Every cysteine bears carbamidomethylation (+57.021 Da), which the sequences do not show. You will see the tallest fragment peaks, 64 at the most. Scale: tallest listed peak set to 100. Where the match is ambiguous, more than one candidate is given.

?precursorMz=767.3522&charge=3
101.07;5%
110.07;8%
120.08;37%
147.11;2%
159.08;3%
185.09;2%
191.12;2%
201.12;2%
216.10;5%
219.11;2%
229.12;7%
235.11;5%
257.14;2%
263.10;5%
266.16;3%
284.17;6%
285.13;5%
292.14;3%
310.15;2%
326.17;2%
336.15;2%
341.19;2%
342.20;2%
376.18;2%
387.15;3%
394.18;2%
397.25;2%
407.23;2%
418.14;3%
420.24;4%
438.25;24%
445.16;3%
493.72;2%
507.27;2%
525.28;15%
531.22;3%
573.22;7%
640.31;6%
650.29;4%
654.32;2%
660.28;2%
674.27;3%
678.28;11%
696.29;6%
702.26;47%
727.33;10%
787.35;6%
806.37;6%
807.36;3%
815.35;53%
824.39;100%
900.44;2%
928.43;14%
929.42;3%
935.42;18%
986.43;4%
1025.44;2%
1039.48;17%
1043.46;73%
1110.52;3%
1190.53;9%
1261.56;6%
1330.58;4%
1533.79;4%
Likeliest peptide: HFCQEILDFASQPSDSPGHK, 0.99
Mass error: +0.9 ppm
Explained intensity: 91%
Cleavages seen: 16 of 19
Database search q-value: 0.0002
Observed mass: 2299.035 Da
Order not shown by the fragments: H1-F2, S11-Q12, S14-D15
Ions assigned:
101.07 imm(Q)
110.07 imm(H)
120.08 imm(F)
147.11 y1
159.08 int AS
185.09 int PS
191.12 int FA-CO
201.12 int LD-CO
216.10 int SQ
219.11 int FA
229.12 int LD
235.11 int DF-CO
257.14 a2
263.10 int DF
266.16 y2-H2O
284.17 y2
285.13 b2
292.14 int PGH
341.19 y3
342.20 int ILD
376.18 int LDF
387.15 int PSDS
418.14 int CQE
420.24 y4-H2O
438.25 y4
445.16 b3
507.27 y5-H2O
525.28 y5
531.22 int CQEI
573.22 b4
674.27 a5
702.26 b5
727.33 y7
787.35 b13++
806.37 y8-H2O
807.36 y8-NH3
815.35 b6
824.39 y8
900.44 a7
928.43 b7
935.42 y9-NH3
1025.44 b8-H2O
1039.48 y10
1043.46 b8
1110.52 y11
1190.53 b9
1261.56 b10
1330.58 b11-H2O

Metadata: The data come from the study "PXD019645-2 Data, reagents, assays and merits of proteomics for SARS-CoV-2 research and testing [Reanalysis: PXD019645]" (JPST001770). Digestion of the proteins employed trypsin. Spectrometer: Orbitrap Fusion Lumos.